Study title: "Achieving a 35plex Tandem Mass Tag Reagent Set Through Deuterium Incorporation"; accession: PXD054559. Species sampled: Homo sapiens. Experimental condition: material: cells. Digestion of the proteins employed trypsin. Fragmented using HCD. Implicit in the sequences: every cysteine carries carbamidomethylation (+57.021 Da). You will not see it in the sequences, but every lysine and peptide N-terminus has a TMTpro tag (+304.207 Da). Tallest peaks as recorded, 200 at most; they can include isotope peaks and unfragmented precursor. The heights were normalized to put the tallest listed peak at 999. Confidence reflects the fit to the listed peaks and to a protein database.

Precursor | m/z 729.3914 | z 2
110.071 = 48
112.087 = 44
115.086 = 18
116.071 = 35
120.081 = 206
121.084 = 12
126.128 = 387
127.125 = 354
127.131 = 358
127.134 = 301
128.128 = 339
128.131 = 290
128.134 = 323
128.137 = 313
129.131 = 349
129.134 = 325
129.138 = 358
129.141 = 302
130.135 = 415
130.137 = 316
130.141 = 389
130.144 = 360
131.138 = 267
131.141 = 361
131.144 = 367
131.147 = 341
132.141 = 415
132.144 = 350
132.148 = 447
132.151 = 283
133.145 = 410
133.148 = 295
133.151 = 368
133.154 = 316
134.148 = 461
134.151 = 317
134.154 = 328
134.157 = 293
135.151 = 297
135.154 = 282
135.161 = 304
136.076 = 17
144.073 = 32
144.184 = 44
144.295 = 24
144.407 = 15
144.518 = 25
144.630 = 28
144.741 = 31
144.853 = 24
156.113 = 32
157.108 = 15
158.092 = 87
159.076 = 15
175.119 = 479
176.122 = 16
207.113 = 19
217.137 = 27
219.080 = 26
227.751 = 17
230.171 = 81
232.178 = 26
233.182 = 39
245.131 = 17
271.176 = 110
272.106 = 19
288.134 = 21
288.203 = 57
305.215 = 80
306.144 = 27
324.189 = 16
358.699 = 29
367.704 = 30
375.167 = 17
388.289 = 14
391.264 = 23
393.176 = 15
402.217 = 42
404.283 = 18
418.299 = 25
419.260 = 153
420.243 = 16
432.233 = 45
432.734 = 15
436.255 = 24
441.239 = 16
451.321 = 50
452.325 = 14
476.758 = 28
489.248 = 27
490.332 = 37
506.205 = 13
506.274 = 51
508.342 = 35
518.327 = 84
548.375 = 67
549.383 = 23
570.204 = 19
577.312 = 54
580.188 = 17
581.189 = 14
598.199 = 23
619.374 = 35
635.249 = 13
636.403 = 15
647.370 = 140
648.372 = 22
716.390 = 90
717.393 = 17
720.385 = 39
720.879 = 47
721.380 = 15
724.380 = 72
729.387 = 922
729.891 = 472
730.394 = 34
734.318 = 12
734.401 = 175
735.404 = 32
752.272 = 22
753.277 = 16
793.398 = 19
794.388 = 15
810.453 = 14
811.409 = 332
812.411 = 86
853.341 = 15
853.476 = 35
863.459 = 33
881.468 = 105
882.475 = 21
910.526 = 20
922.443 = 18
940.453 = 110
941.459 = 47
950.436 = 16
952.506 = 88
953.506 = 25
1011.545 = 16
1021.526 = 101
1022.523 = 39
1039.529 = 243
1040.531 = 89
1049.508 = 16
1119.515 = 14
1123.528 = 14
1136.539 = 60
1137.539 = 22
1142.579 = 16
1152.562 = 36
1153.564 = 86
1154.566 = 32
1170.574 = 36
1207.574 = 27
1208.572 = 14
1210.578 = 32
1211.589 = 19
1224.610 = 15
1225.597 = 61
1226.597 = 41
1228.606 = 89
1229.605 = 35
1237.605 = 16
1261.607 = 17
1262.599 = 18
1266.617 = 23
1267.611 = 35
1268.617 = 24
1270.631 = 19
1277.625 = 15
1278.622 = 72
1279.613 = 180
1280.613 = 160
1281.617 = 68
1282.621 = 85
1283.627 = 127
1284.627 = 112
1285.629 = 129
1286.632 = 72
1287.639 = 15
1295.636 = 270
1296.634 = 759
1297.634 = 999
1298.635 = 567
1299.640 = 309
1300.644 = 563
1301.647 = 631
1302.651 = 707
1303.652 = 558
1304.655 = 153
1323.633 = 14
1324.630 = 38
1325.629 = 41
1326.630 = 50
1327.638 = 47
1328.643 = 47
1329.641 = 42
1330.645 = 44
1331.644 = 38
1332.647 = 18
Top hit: NVESFASMLR - 99%
Monoisotopic mass: 1456.7669 Da
Precursor error: +0.9 ppm
Matched intensity: 66%
Bond coverage: 9 of 9
Protein: Small ribosomal subunit protein bS1m (MRPS28, Q9Y2Q9)
Location: 76-85
Precursor neutral mass: 1456.768 Da
What each peak is:
112.09 → immonium R-NH3
120.08 → immonium F
121.08 → immonium F 13C
126.13 → reporter
127.13 → reporter
127.13 → reporter
127.13 → reporter
128.13 → reporter
128.13 → reporter
128.13 → reporter
128.14 → reporter
129.13 → reporter
129.13 → reporter
129.14 → reporter
129.14 → reporter
130.14 → reporter
130.14 → reporter
130.14 → reporter
130.14 → reporter
131.14 → reporter
131.14 → reporter
131.14 → reporter
131.15 → reporter
132.14 → reporter
132.14 → reporter
132.15 → reporter
132.15 → reporter
133.15 → reporter
133.15 → reporter
133.15 → reporter
133.15 → reporter
134.15 → reporter
134.15 → reporter
134.15 → reporter
134.16 → reporter
135.15 → reporter
135.15 → reporter
135.16 → reporter
157.11 → y1-H2O
158.09 → y1-NH3
175.12 → y1
176.12 → y1 13C
271.18 → y2-NH3
288.13 → SFA-H2O internal
288.20 → y2
305.22 → whole tag
306.14 → SFA internal
391.26 → a1
393.18 → SFAS internal
402.22 → y3-NH3
419.26 → b1
489.25 → y4-NH3
490.33 → a2
506.27 → y4
518.33 → b2
577.31 → y5
619.37 → a3
647.37 → b3
648.37 → b3 13C
716.39 → b4-H2O
717.39 → b4-H2O 13C
720.39 → precursor-H2O²⁺
720.88 → precursor-NH3²⁺
721.38 → precursor-NH3²⁺ 13C
724.38 → y6
729.39 → precursor²⁺
729.89 → precursor²⁺ 13C
730.39 → precursor²⁺ 13C2
734.40 → b4
735.40 → b4 13C
793.40 → y7-H2O
794.39 → y7-NH3
811.41 → y7
812.41 → y7 13C
853.48 → a5
863.46 → b5-H2O
881.47 → b5
882.48 → b5 13C
922.44 → y8-H2O
940.45 → y8
941.46 → y8 13C
952.51 → b6
953.51 → b6 13C
1011.55 → a7
1021.53 → b7-H2O
1022.52 → b7-H2O 13C
1039.53 → b7
1040.53 → b7 13C
1142.58 → a8
1152.56 → b8-H2O
1170.57 → b8